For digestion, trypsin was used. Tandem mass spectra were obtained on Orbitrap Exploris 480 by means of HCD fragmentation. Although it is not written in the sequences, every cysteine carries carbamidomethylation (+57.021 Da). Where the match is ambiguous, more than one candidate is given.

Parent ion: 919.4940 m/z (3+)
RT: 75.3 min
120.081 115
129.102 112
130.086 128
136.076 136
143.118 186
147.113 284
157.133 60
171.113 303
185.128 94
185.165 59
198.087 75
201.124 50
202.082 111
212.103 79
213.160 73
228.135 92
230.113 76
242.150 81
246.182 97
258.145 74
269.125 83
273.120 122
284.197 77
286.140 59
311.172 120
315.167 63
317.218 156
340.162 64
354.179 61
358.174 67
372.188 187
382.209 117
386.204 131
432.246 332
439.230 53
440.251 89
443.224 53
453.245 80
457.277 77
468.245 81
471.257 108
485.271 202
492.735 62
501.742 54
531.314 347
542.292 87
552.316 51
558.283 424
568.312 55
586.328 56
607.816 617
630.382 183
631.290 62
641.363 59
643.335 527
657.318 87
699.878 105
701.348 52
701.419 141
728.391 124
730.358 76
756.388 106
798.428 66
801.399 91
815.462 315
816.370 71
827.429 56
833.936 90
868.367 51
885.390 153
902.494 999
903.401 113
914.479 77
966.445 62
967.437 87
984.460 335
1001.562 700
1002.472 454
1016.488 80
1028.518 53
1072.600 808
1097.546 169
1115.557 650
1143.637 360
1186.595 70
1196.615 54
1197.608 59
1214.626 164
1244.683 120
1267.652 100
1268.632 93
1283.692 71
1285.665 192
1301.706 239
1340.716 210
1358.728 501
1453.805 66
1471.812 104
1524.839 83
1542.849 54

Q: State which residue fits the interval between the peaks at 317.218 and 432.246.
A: The spacing of 115.028 matches aspartate (D), whose residue mass is 115.027.

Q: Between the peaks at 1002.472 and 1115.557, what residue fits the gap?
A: Gap: 113.085 | Match: leucine or isoleucine (L/I) | Residue mass: 113.084

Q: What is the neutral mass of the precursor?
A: 2755.460 Da, calculated as (m/z − 1.00728) × 3.

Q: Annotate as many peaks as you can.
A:
129.102  y1-H2O
130.086  y1-NH3
143.118  a2
147.113  y1
157.133  internal AL-CO
171.113  b2
185.128  internal AL
185.165  internal VI-CO
202.082  internal SN
212.103  internal GTA-H2O
213.160  internal VI
228.135  internal NL
230.113  internal GTA
242.150  internal ALG
246.182  y2
258.145  b3
273.120  internal ASN
284.197  internal IVA
286.140  internal VDA
315.167  internal SNL
317.218  y3
354.179  b4-H2O
372.188  b4
386.204  internal ASNL
432.246  y4
457.277  a5
468.245  b5-NH3
485.271  b5
531.314  y5
568.312  b6-H2O
630.382  y6
701.348  b7
701.419  y7
798.428  y8-NH3
815.462  y8
816.370  b8
885.390  b9-H2O
902.494  y9
903.401  b9
984.460  b10-H2O
1001.562  y10
1002.472  b10
1072.600  y11
1097.546  b11-H2O
1115.557  b11
1143.637  y12
1196.615  b12-H2O
1197.608  b12-NH3
1214.626  b12
1244.683  y13
1267.652  b13-H2O
1268.632  b13-NH3
1283.692  y14-H2O
1285.665  b13
1301.706  y14
1340.716  y15-H2O
1358.728  y15
1453.805  y16-H2O
1471.812  y16
1524.839  y17-H2O
1542.849  y17

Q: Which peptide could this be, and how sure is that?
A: VASNLTDDSVIVALGGTAAVSNAVVDAVK
Confidence in the match: 0.99
Not ruled out: none in contention

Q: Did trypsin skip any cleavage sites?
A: None present.

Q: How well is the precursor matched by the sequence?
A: Theoretical m/z = 919.4941, thus error = -0.1 ppm.

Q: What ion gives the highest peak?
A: m/z 902.494 represents y9, namely the last 9 residues (SNAVVDAVK), charge 1+.

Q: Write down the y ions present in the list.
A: y1, y2, y3, y4, y5, y6, y7, y8, y9, y10, y11, y12, y13, y14, y15, y16 and y17.